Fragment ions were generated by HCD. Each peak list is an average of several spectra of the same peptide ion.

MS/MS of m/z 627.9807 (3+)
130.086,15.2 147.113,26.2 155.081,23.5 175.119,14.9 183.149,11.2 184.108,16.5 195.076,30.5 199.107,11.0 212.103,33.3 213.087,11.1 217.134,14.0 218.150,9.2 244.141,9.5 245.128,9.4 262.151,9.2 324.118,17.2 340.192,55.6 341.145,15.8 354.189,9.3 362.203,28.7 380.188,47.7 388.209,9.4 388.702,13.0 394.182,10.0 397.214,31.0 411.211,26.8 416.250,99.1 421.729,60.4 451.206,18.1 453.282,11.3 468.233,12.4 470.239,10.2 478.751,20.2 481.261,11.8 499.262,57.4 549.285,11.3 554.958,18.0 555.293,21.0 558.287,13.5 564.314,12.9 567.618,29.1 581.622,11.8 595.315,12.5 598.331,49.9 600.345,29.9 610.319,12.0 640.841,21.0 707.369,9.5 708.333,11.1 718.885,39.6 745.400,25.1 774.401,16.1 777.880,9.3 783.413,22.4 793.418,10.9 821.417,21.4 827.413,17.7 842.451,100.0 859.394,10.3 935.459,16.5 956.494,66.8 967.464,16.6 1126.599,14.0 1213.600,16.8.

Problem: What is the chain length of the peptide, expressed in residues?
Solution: A total of 18 residues.

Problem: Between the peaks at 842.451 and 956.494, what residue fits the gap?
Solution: Difference 114.043, in line with asparagine (N) (residue mass 114.043).

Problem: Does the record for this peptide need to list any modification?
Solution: Yes, the peptide bears carbamidomethylation on M7.

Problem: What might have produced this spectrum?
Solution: NPEGVAM(cam)GINPFVHGSAK
ID confidence: very likely

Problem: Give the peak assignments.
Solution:
  147.11 y1
  218.15 y2
  362.20 y4
  499.26 y5
  598.33 y6
  745.40 y7
  842.45 y8
  421.73 y8²⁺
  956.49 y9
  478.75 y9²⁺
  1126.60 y11
  212.10 b2
  341.15 b3
  130.09 y1-NH3
  470.24 y9-NH3²⁺
  555.29 y11-NH3²⁺
  827.41 y16-NH3²⁺
  195.08 b2-NH3
  324.12 b3-NH3
  184.11 a2
  217.13 internal PF-CO
  245.13 internal PF
  481.26 internal PFVH

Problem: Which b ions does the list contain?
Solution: b2 and b3.

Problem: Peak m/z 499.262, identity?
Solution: It is y5 at m/z 499.262: the last 5 residues (HGSAK), charge 1+.

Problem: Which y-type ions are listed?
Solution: y1, y2, y4, y5, y6, y7, y8, y9 and y11.

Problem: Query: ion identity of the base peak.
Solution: m/z: 842.451 | Ion: y8 | Description: the last 8 residues (PFVHGSAK), charge 1+